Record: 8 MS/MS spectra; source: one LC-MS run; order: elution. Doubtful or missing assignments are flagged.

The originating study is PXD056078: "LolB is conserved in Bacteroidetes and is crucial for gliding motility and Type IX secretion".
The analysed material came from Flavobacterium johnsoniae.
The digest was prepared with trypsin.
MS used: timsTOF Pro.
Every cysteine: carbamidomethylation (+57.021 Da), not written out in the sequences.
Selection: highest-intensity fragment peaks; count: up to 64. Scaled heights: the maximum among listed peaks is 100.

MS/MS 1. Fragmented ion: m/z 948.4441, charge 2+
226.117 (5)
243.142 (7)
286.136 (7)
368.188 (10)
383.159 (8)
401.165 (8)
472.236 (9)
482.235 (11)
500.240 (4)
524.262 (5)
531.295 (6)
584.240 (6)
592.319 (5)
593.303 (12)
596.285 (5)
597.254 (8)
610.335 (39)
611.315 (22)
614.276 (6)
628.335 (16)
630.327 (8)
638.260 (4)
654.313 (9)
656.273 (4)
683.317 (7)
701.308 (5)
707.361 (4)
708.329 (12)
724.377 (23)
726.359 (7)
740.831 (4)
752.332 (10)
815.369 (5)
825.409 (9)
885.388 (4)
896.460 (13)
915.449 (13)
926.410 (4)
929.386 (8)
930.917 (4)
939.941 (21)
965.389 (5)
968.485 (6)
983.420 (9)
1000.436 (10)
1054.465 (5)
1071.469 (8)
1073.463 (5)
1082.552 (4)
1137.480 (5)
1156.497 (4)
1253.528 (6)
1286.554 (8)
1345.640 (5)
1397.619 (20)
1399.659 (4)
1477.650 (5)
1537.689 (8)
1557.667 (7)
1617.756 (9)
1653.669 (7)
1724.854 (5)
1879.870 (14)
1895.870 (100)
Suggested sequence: no peptide assigned

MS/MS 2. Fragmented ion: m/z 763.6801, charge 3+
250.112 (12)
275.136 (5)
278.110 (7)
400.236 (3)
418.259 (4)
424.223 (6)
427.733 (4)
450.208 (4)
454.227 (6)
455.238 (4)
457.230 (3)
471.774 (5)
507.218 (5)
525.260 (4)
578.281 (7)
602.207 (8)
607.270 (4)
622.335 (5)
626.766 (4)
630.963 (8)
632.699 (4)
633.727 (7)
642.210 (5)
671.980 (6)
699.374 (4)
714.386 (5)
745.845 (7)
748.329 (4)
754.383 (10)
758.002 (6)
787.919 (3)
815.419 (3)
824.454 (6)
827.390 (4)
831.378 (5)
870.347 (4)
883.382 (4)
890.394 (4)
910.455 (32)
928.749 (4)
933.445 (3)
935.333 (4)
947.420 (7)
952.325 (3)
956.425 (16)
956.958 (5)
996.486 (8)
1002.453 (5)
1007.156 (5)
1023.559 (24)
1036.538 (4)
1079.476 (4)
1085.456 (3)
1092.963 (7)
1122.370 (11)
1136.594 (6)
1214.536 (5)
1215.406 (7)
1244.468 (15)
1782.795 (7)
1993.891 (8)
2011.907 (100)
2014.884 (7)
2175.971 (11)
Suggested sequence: NYTQEYMADQLGVTQAGYSK plus a sodium ion in place of a proton (+21.982 Da), site not determined
Certainty: tentative, 40%
Ions assigned:
250.112 (12) (?)
275.136 (5) (?)
278.110 (7) (b2)
400.236 (3) (?)
418.259 (4) (?)
424.223 (6) (?)
427.733 (4) (?)
450.208 (4) (?)
454.227 (6) (y4)
455.238 (4) (?)
457.230 (3) (?)
471.774 (5) (?)
507.218 (5) (b4)
525.260 (4) (y5)
578.281 (7) (?)
602.207 (8) (?)
607.270 (4) (?)
622.335 (5) (?)
626.766 (4) (?)
630.963 (8) (?)
632.699 (4) (?)
633.727 (7) (?)
642.210 (5) (?)
671.980 (6) (?)
699.374 (4) (?)
714.386 (5) (?)
745.845 (7) (y14^2)
748.329 (4) (?)
754.383 (10) (y7)
758.002 (6) (precursor-NH3^3)
787.919 (3) (?)
815.419 (3) (?)
824.454 (6) (?)
827.390 (4) (y15^2)
831.378 (5) (?)
870.347 (4) (?)
883.382 (4) (y16-NH3^2)
890.394 (4) (?)
910.455 (32) (y9)
928.749 (4) (?)
933.445 (3) (?)
935.333 (4) (?)
947.420 (7) (y17-NH3^2)
952.325 (3) (?)
956.425 (16) (?)
956.958 (5) (?)
996.486 (8) (?)
1002.453 (5) (?)
1007.156 (5) (?)
1023.559 (24) (y10)
1036.538 (4) (?)
1079.476 (4) (y19-NH3^2)
1085.456 (3) (?)
1092.963 (7) (?)
1122.370 (11) (?)
1136.594 (6) (?)
1214.536 (5) (?)
1215.406 (7) (?)
1244.468 (15) (?)
1782.795 (7) (y16)
1993.891 (8) (y18-H2O)
2011.907 (100) (y18)
2014.884 (7) (?)
2175.971 (11) (?)

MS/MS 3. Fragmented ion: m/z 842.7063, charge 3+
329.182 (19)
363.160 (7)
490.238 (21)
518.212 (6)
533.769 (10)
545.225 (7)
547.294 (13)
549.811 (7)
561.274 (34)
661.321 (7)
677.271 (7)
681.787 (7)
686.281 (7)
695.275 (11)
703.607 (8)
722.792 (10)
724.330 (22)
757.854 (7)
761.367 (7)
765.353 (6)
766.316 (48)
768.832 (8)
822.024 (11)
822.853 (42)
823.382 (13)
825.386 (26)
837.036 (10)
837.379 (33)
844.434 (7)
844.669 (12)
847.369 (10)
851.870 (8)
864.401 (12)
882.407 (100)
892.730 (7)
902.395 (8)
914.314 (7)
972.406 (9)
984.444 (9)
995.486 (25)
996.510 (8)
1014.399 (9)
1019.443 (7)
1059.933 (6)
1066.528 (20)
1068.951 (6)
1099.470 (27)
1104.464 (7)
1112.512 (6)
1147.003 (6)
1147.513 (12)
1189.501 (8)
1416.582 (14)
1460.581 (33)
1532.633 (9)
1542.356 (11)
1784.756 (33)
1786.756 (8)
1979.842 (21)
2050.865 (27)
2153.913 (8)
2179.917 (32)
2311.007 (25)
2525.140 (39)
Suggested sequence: TNIFADDNVSSSNAALGTYASNNR plus an aluminium ion in place of three protons (+23.958 Da), site not determined
Certainty: good, 90%
Source protein: TonB-dependent Receptor Plug Domain (SAMN05444388_10978, A0A1M5S0F2)
Ions assigned:
329.182 (19) (b3)
363.160 (7) (?)
490.238 (21) (y4)
518.212 (6) (?)
533.769 (10) (y10^2)
545.225 (7) (?)
547.294 (13) (b5)
549.811 (7) (?)
561.274 (34) (y5)
661.321 (7) (y13-NH3^2)
677.271 (7) (?)
681.787 (7) (?)
686.281 (7) (b6)
695.275 (11) (?)
703.607 (8) (?)
722.792 (10) (?)
724.330 (22) (y6)
757.854 (7) (?)
761.367 (7) (?)
765.353 (6) (?)
766.316 (48) (?)
768.832 (8) (?)
822.024 (11) (?)
822.853 (42) (?)
823.382 (13) (?)
825.386 (26) (y7)
837.036 (10) (precursor-NH3^3)
837.379 (33) (?)
844.434 (7) (?)
844.669 (12) (?)
847.369 (10) (?)
851.870 (8) (?)
864.401 (12) (y8-H2O)
882.407 (100) (y8)
892.730 (7) (?)
902.395 (8) (?)
914.314 (7) (?)
972.406 (9) (?)
984.444 (9) (?)
995.486 (25) (y9)
996.510 (8) (?)
1014.399 (9) (b9)
1019.443 (7) (?)
1059.933 (6) (?)
1066.528 (20) (y10)
1068.951 (6) (?)
1099.470 (27) (y21^2)
1104.464 (7) (?)
1112.512 (6) (?)
1147.003 (6) (y22-H2O^2)
1147.513 (12) (y22-NH3^2)
1189.501 (8) (?)
1416.582 (14) (?)
1460.581 (33) (b14)
1532.633 (9) (?)
1542.356 (11) (?)
1784.756 (33) (b18-H2O)
1786.756 (8) (?)
1979.842 (21) (y19)
2050.865 (27) (y20)
2153.913 (8) (?)
2179.917 (32) (y21-H2O)
2311.007 (25) (y22)
2525.140 (39) (?)

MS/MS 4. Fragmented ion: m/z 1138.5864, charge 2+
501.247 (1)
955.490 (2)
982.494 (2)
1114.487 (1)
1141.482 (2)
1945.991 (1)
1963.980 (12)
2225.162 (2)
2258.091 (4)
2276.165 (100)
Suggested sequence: AGIAPLT[Dehydrated]TDGVNASAGGVQINDPR
Certainty: speculative, 10%
Could also be: AGIAPLTT[Dehydrated]DGVNASAGGVQINDPR [speculative, 10%]; AGIAPLTTDGVNAS[Dehydrated]AGGVQINDPR [speculative, 10%]; AGIAPLTTD[Dehydrated]GVNASAGGVQINDPR [speculative, 5%]
These differ only in where the modification sits.
Ions assigned, assuming the first:
501.247 (1) (y4)
955.490 (2) (y9)
982.494 (2) (y20^2)
1114.487 (1) (?)
1141.482 (2) (?)
1945.991 (1) (y20-H2O)
1963.980 (12) (y20)
2225.162 (2) (?)
2258.091 (4) (?)
2276.165 (100) (precursor)

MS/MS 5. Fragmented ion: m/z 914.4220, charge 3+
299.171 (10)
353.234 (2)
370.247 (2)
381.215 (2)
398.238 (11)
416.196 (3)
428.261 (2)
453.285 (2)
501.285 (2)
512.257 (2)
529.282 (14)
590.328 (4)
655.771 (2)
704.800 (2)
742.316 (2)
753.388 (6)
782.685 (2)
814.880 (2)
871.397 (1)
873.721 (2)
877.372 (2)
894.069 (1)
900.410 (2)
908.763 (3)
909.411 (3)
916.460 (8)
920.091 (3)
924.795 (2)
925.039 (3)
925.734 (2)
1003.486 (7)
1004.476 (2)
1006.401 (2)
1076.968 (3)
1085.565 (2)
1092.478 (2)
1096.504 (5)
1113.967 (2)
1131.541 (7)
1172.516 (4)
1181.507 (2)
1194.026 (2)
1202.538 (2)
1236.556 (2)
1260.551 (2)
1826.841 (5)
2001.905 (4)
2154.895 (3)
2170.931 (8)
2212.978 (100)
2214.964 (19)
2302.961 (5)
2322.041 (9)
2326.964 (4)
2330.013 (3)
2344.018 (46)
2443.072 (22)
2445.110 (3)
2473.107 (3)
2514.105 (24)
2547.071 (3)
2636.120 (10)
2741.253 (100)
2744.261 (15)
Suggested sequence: INAVMPDGTAVTTMDAQSYYTTVGGR, carrying a sodium ion in place of a proton (+21.982 Da) at an undetermined site
Certainty: tentative, 40%
Ions assigned:
299.171 (10) (b3)
353.234 (2) (?)
370.247 (2) (a4)
381.215 (2) (b4-NH3)
398.238 (11) (b4)
416.196 (3) (internal-NAVM)
428.261 (2) (?)
453.285 (2) (?)
501.285 (2) (a5)
512.257 (2) (b5-NH3)
529.282 (14) (b5)
590.328 (4) (y6)
655.771 (2) (?)
704.800 (2) (?)
742.316 (2) (?)
753.388 (6) (y7)
782.685 (2) (?)
814.880 (2) (?)
871.397 (1) (?)
873.721 (2) (?)
877.372 (2) (?)
894.069 (1) (?)
900.410 (2) (?)
908.763 (3) (precursor-NH3^3)
909.411 (3) (?)
916.460 (8) (y8)
920.091 (3) (?)
924.795 (2) (?)
925.039 (3) (?)
925.734 (2) (?)
1003.486 (7) (y9)
1004.476 (2) (?)
1006.401 (2) (?)
1076.968 (3) (?)
1085.565 (2) (?)
1092.478 (2) (?)
1096.504 (5) (?)
1113.967 (2) (?)
1131.541 (7) (y10)
1172.516 (4) (y22^2)
1181.507 (2) (?)
1194.026 (2) (?)
1202.538 (2) (?)
1236.556 (2) (?)
1260.551 (2) (?)
1826.841 (5) (?)
2001.905 (4) (?)
2154.895 (3) (?)
2170.931 (8) (?)
2212.978 (100) (y21)
2214.964 (19) (?)
2302.961 (5) (?)
2322.041 (9) (?)
2326.964 (4) (y22-NH3)
2330.013 (3) (?)
2344.018 (46) (y22)
2443.072 (22) (y23)
2445.110 (3) (?)
2473.107 (3) (?)
2514.105 (24) (y24)
2547.071 (3) (?)
2636.120 (10) (?)
2741.253 (100) (precursor)
2744.261 (15) (?)

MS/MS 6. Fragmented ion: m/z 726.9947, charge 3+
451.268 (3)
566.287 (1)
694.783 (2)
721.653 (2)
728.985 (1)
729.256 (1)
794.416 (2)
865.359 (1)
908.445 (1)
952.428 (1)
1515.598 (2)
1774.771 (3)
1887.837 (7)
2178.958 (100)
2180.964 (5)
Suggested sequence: YQISNLDLNGDDQVDYLR with a potassium ion in place of a proton (+37.956 Da) (unlocalised)
Certainty: tentative, 40%
Ions assigned:
451.268 (3) (y3)
566.287 (1) (y4)
694.783 (2) (?)
721.653 (2) (?)
728.985 (1) (?)
729.256 (1) (?)
794.416 (2) (?)
865.359 (1) (?)
908.445 (1) (y7)
952.428 (1) (?)
1515.598 (2) (?)
1774.771 (3) (y15)
1887.837 (7) (y16)
2178.958 (100) (precursor)
2180.964 (5) (?)

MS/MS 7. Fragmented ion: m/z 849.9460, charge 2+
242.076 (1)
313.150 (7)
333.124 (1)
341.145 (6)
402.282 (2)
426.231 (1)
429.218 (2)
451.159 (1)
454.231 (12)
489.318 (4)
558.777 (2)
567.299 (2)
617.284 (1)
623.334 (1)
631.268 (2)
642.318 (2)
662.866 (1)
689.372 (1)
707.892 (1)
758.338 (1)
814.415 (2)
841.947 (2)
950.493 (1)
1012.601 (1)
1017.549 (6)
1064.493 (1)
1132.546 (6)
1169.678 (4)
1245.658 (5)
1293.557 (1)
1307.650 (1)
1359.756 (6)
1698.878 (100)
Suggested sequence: SN[Ammonia-loss]GVILDNWDLSVKR
Certainty: tentative, 40%
Ions assigned:
242.076 (1) (b3)
313.150 (7) (a4)
333.124 (1) (?)
341.145 (6) (b4)
402.282 (2) (y3)
426.231 (1) (?)
429.218 (2) (?)
451.159 (1) (?)
454.231 (12) (b5)
489.318 (4) (y4)
558.777 (2) (?)
567.299 (2) (?)
617.284 (1) (?)
623.334 (1) (y10^2)
631.268 (2) (?)
642.318 (2) (?)
662.866 (1) (?)
689.372 (1) (?)
707.892 (1) (?)
758.338 (1) (?)
814.415 (2) (?)
841.947 (2) (?)
950.493 (1) (?)
1012.601 (1) (?)
1017.549 (6) (y8)
1064.493 (1) (?)
1132.546 (6) (?)
1169.678 (4) (?)
1245.658 (5) (y10)
1293.557 (1) (?)
1307.650 (1) (?)
1359.756 (6) (?)
1698.878 (100) (precursor)

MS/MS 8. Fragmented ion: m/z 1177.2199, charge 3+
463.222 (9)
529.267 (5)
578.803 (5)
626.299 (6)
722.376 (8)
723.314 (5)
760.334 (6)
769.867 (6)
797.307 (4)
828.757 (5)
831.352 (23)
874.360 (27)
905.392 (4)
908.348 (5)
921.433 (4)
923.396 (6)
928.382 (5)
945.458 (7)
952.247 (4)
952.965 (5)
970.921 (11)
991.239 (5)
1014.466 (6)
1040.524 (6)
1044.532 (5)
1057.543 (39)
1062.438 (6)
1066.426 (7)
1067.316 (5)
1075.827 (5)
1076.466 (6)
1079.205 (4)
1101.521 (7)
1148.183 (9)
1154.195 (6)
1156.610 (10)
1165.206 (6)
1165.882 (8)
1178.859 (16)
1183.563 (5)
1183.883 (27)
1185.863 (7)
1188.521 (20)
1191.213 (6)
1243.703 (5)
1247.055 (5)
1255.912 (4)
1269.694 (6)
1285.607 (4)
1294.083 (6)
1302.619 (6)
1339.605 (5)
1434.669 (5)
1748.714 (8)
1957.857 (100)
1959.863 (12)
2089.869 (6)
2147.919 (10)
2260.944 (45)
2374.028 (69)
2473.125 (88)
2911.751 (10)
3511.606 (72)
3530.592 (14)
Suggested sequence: AIGQSNEMLIVIDGMPINNGN[Ammonia-loss]NTNDGTTAQSSGGR
Certainty: speculative, 10%
Could also be: AIGQSNEMLIVIDGMPINNGNN[Ammonia-loss]TNDGTTAQSSGGR [speculative, 10%]; AIGQSNEMLIVIDGMPINNGNNTN[Ammonia-loss]DGTTAQSSGGR [speculative, 10%]; AIGQSNEMLIVIDGMPIN[Ammonia-loss]NGNNTNDGTTAQSSGGR [speculative, 5%]
These differ only in where the modification sits.
Ions assigned, assuming the first:
463.222 (9) (y5)
529.267 (5) (?)
578.803 (5) (?)
626.299 (6) (?)
722.376 (8) (?)
723.314 (5) (?)
760.334 (6) (y16^2)
769.867 (6) (?)
797.307 (4) (?)
828.757 (5) (?)
831.352 (23) (b8)
874.360 (27) (y18^2)
905.392 (4) (?)
908.348 (5) (?)
921.433 (4) (y10)
923.396 (6) (?)
928.382 (5) (?)
945.458 (7) (?)
952.247 (4) (?)
952.965 (5) (?)
970.921 (11) (y20-NH3^2)
991.239 (5) (?)
1014.466 (6) (?)
1040.524 (6) (b10-NH3)
1044.532 (5) (?)
1057.543 (39) (b10)
1062.438 (6) (?)
1066.426 (7) (?)
1067.316 (5) (?)
1075.827 (5) (?)
1076.466 (6) (?)
1079.205 (4) (?)
1101.521 (7) (?)
1148.183 (9) (?)
1154.195 (6) (?)
1156.610 (10) (b11)
1165.206 (6) (?)
1165.882 (8) (?)
1178.859 (16) (?)
1183.563 (5) (?)
1183.883 (27) (?)
1185.863 (7) (?)
1188.521 (20) (?)
1191.213 (6) (?)
1243.703 (5) (?)
1247.055 (5) (?)
1255.912 (4) (?)
1269.694 (6) (b12)
1285.607 (4) (?)
1294.083 (6) (?)
1302.619 (6) (?)
1339.605 (5) (?)
1434.669 (5) (?)
1748.714 (8) (?)
1957.857 (100) (y20)
1959.863 (12) (?)
2089.869 (6) (?)
2147.919 (10) (?)
2260.944 (45) (y23)
2374.028 (69) (y24)
2473.125 (88) (y25)
2911.751 (10) (?)
3511.606 (72) (?)
3530.592 (14) (?)